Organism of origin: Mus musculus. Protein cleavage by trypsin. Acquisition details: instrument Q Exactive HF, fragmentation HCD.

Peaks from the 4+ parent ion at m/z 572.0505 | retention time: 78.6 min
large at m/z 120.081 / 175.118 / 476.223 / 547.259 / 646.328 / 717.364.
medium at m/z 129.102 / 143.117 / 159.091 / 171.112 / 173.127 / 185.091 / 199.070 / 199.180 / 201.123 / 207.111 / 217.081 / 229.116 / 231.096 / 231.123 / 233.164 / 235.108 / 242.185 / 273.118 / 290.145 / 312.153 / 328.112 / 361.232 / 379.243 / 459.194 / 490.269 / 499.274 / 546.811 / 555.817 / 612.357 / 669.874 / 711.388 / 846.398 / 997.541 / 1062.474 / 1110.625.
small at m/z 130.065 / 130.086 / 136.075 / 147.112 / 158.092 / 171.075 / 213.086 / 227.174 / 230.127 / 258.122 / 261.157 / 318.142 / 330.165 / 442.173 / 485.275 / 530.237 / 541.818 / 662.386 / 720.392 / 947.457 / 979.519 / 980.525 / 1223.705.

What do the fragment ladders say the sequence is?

With a charge of 4+, the precursor at m/z 572.0505 amounts to 2284.173 Da as a neutral molecule.

y series, read from the C-terminus, beginning at water plus a proton (19.018):
y1 175.118: +156.100 = R
y2 290.145: +115.027 = D
y3 476.223: +186.078 = W
y4 547.259: +71.036 = A
y5 646.328: +99.069 = V
y6 717.364: +71.036 = A
y7 846.398: +129.034 = E
y8 947.457: +101.059 = T
y9 1062.474: +115.017 = D
The last y ion falls 1222.71 short of MH+, which corresponds to a gap (residues unknown)

From a start of one proton (1.007), the b ions read from the N-terminal end:
b2 242.185: +241.178 = a mass that would fit K + L/I
b3 379.243: +137.058 = H
b? 997.541: +618.298 = a gap (residues unknown)
b? 1110.625: +113.084 = L/I
b? 1223.705: +113.080 = L/I

Putting the steps together: [241.178]H[618.298]LLDTEAVAWDR. This is not a full sequence. I and L are not distinguished.

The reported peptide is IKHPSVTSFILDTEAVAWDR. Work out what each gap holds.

241.178 = IK (calculated 241.179)
618.298 = PSVTSF (calculated 618.301)
Peptide mass: 2284.185 Da (calculated).

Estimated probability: 0.98
Fragment matches: y4 = 547.259, y1 = 175.118, y3 = 476.223, y6 = 717.364, y5 = 646.328, immonium F = 120.081, b9 = 997.541, b10 = 1110.625, b10(2+) = 555.817, immonium W = 159.091, internal-AV-CO = 143.117, b9(2+) = 499.274, y2 = 290.145, internal-DT-H2O = 199.070, y2-NH3 = 273.118, internal-TE = 231.096, internal-AV = 171.112, internal-LDT-H2O = 312.153, y7 = 846.398, internal-LD = 229.116, internal-IL-CO = 199.180, b12(2+) = 669.874, b11(2+) = 612.357, internal-DT = 217.081, y9 = 1062.474, internal-SF-CO = 207.111, internal-VT-CO = 173.127, internal-VT = 201.123, b3 = 379.243, internal-PS = 185.091, y3-NH3 = 459.194, internal-FI-CO = 233.164, b13-H2O(2+) = 711.388, b9-H2O(2+) = 490.269, internal-SF = 235.108, b10-H2O(2+) = 546.811, b2 = 242.185, b3-H2O = 361.232, b9-NH3 = 980.525, internal-AW-CO = 230.127, y1-NH3 = 158.092, internal-LDT = 330.165, internal-AW = 258.122, b11 = 1223.705, internal-TE-H2O = 213.086, internal-IL = 227.174, y8 = 947.457, b13(2+) = 720.392, y4-NH3 = 530.237, internal-FI = 261.157